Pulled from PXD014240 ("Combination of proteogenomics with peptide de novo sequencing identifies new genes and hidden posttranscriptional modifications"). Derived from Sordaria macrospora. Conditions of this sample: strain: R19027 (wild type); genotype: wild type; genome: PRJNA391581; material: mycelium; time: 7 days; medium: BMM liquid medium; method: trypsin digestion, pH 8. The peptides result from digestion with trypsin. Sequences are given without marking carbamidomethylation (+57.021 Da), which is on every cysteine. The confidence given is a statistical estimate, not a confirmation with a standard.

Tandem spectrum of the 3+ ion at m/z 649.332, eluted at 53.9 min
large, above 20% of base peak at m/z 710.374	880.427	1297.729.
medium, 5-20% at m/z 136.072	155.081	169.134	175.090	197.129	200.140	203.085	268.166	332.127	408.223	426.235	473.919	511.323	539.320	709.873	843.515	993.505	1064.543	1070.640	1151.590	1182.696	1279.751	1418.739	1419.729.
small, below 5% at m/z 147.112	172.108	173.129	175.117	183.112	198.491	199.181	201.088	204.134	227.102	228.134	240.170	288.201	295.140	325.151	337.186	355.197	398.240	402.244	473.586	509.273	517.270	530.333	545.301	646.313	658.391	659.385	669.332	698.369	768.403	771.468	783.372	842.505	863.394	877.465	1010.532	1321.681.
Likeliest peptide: MAEPVPGISAIPHEDNLR (confidence 99%)
Theoretical neutral mass: 1944.9727 Da | Backbone bonds with an ion: 14 of 17 | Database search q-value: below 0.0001 | Taxon: Sordaria macrospora | Measured neutral mass: 1944.974 Da | Specificity: one end was not made by the enzyme | Order taken from the database: M1-A2, P4-V5, G7-I8
Assignments:
* 155.081 = int PG
* 169.134 = int PV-CO
* 175.090 = a2
* 175.117 = y1
* 197.129 = int PV
* 200.140 = int NL-CO
* 201.088 = int AE
* 203.085 = b2
* 227.102 = int EP
* 228.134 = int NL
* 268.166 = int PGI
* 288.201 = y2
* 332.127 = b3
* 355.197 = int PGIS
* 402.244 = y3
* 426.235 = int PGISA
* 517.270 = y4
* 539.320 = int PGISAI
* 646.313 = y5
* 709.873 = y13(2+)
* 783.372 = y6
* 863.394 = y7-NH3
* 880.427 = y7
* 993.505 = y8
* 1064.543 = y9
* 1151.590 = y10
* 1321.681 = y12
* 1418.739 = y13